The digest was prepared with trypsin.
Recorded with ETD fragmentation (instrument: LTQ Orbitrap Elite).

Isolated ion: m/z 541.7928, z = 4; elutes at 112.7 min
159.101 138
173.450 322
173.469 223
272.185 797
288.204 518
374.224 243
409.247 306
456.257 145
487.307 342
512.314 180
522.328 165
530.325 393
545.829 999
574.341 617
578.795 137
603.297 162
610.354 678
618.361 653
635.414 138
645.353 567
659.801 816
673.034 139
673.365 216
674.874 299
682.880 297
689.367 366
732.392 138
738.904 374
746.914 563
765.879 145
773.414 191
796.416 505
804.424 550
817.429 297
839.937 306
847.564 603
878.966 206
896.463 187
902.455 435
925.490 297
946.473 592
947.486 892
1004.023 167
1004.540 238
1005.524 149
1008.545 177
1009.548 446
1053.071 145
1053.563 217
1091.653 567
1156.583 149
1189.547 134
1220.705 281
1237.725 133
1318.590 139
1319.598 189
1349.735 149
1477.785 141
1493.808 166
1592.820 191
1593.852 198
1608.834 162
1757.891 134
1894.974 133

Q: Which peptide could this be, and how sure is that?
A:
- MKPISDQEENELVILHLR (99%)

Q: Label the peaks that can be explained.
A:
mz,ion
288.204,y2
159.101,z1
272.185,z2
409.247,z3
522.328,z4
635.414,z5
847.564,z7
545.829,z9²⁺
610.354,z10²⁺
674.874,z11²⁺
738.904,z12²⁺
796.416,z13²⁺
839.937,z14²⁺
896.463,z15²⁺
673.034,z17³⁺
374.224,c3
487.307,c4
574.341,c5
689.367,c6
817.429,c7
946.473,c8
1189.547,c10
1318.590,c11
659.801,c11²⁺
765.879,c13²⁺
878.966,c15²⁺
947.486,c16²⁺
1004.023,c17²⁺
1220.705,z10+H
673.365,z17³⁺ 13C
1319.598,c11 13C